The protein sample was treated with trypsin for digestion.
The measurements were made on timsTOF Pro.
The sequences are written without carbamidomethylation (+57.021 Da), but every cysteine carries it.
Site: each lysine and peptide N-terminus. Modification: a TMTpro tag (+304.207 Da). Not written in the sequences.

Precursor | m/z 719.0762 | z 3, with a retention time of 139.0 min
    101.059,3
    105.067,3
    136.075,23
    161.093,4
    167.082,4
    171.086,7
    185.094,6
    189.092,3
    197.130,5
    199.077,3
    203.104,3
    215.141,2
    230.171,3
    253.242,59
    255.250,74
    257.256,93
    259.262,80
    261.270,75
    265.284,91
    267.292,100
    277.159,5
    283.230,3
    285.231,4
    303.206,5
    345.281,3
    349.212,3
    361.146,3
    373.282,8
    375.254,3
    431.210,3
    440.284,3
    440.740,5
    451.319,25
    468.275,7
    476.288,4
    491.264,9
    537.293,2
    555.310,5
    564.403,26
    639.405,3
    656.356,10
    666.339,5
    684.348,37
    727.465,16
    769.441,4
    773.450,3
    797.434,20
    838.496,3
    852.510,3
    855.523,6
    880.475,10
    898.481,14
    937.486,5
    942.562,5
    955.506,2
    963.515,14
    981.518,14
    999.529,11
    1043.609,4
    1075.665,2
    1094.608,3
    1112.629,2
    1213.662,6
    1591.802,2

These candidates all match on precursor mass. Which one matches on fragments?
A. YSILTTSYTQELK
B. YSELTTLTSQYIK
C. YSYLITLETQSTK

The answer is YSELTTLTSQYIK, option B. How many b and y ions does each candidate match? 5 for A, 14 for B and 4 for C.

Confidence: 99%
Annotation: 136.08 immonium Y | 431.21 int SELT | 440.28 a1 | 451.32 y1 | 468.28 b1 | 537.29 b2-H2O | 555.31 b2 | 564.40 y2 | 656.36 a3 | 666.34 b3-H2O | 684.35 b3 | 727.47 y3 | 769.44 a4 | 797.43 b4 | 838.50 y4-NH3 | 855.52 y4 | 880.48 b5-H2O | 898.48 b5 | 942.56 y5 | 981.52 b6-H2O | 999.53 b6 | 1043.61 y6 | 1094.61 b7-H2O | 1213.66 b8 | 1591.80 b11